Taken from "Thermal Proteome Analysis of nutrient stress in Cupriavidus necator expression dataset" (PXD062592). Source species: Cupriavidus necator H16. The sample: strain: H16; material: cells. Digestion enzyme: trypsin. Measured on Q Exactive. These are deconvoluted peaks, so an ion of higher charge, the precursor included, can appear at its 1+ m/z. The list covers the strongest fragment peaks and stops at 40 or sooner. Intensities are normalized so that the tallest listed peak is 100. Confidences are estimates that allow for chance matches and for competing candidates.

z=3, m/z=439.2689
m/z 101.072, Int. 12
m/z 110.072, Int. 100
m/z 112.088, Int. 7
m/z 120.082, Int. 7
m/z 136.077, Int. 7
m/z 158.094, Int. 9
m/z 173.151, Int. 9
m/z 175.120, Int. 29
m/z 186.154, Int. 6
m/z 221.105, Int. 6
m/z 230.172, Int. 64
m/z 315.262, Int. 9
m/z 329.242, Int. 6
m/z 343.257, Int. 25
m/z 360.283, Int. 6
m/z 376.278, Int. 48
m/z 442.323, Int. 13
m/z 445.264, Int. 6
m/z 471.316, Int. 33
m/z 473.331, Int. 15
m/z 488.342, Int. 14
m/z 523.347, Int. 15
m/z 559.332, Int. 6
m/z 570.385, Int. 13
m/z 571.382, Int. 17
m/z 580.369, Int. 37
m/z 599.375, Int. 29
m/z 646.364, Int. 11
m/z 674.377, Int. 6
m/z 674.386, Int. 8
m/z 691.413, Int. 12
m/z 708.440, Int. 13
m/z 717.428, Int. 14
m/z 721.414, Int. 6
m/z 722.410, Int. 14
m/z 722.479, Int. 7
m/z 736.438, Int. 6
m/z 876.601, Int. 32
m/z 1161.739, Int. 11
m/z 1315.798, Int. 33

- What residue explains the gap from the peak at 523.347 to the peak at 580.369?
  That is a gap of 57.022, so it matches glycine (G) (residue mass 57.021).

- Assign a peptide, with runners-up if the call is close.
  [TMT6plex]-LQQHGFK[TMT6plex]
Est. probability: 99%

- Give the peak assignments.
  {"imm(Q)": 101.07, "imm(H)": 110.07, "imm(F)": 120.08, "cleaved tag": 230.17, "a_1": 315.26, "b_1": 343.26, "y_1": 376.28, "b_2": 471.32, "y_2": 523.35, "a_3": 571.38, "y_3": 580.37, "b_3": 599.38, "a_4": 708.44, "y_4": 717.43, "b_4": 736.44, "precursor": 1315.80}

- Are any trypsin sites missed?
  Count: 0.

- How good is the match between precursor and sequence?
  The m/z calculates to 439.2677, so the error is +2.6 ppm.